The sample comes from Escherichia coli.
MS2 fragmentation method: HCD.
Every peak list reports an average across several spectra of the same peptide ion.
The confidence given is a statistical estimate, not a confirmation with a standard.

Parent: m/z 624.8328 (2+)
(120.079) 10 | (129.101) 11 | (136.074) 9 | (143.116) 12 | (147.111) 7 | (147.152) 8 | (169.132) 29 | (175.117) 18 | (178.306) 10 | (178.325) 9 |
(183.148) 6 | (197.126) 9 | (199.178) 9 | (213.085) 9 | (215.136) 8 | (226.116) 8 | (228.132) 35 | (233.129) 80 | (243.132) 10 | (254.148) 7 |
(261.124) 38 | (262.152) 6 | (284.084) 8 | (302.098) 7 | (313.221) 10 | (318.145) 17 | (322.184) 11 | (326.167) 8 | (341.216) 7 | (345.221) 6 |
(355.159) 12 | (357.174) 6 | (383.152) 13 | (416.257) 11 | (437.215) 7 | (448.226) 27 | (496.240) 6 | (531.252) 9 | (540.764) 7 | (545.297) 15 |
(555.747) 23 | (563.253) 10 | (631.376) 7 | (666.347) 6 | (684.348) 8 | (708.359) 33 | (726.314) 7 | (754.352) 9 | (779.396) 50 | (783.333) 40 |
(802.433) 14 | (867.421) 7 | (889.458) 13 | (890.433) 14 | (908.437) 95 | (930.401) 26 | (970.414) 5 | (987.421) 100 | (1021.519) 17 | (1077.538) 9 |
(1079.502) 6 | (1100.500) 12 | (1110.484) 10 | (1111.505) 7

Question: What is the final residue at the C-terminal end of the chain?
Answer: Arginine, written R.

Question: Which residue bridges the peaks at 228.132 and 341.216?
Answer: gap=113.084; residue=leucine or isoleucine (L/I); residue mass=113.084

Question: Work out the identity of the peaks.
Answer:
y1 175.117
y3 345.221
y4 416.257
y5 545.297
y6 708.359
y7 779.396
y8 908.437
y9 1021.519
b3 228.132
b4 341.216
y8-H2O 890.433
a4 313.221
immonium Y 136.074

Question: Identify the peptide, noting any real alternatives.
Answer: GGLIEAYEAVAR
Match confidence: 0.99

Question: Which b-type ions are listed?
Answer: b3 and b4.

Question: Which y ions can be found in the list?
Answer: y1, y3, y4, y5, y6, y7, y8 and y9.

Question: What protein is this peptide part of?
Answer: Phosphoribosylaminoimidazole-succinocarboxamide synthase (purC, P0A7D7), residues 219 to 230.